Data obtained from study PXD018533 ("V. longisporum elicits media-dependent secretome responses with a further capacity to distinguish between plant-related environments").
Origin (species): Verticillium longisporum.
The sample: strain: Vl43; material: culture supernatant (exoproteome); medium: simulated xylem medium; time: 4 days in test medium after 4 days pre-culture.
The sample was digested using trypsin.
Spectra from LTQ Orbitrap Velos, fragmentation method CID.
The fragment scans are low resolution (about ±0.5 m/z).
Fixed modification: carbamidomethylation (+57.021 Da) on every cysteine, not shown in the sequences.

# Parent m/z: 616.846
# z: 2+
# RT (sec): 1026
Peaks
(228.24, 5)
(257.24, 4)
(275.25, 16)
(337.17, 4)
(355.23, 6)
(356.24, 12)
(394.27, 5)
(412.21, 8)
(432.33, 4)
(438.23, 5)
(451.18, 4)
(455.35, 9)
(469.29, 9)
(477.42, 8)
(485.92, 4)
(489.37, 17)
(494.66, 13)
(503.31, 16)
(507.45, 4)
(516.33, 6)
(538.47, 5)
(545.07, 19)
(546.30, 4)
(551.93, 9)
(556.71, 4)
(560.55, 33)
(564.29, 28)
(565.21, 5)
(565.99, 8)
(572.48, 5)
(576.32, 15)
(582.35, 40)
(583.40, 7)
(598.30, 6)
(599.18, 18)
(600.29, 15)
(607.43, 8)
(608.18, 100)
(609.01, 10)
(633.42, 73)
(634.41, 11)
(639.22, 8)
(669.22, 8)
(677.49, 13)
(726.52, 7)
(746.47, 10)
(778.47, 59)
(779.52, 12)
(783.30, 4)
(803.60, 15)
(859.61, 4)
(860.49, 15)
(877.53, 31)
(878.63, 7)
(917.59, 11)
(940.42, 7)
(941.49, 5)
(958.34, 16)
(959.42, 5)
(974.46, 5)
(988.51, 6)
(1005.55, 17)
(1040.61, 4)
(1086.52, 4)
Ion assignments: {"275.25": "y2", "477.42": "y4", "564.29": "y5", "677.49": "y6", "778.47": "y7", "877.53": "y8", "1005.55": "y9", "503.31": "y9^2", "560.55": "y10^2", "228.24": "b2", "356.24": "b3", "455.35": "b4", "1086.52": "b10", "257.24": "y2-H2O", "859.61": "y8-H2O", "860.49": "y8-NH3", "988.51": "y9-NH3", "438.23": "b4-NH3", "538.47": "b5-H2O", "940.42": "b9-H2O", "608.18": "p-H2O^2", "565.21": "y5 isotope", "779.52": "y7 isotope", "878.63": "y8 isotope"}
Top hit: INQVTLSSDKK (99%)
Mods: none | Elemental formula: C52H93N15O19 | Matched intensity: 49% | Bond coverage: 9 of 10 | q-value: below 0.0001 | Measured neutral mass: 1231.677 Da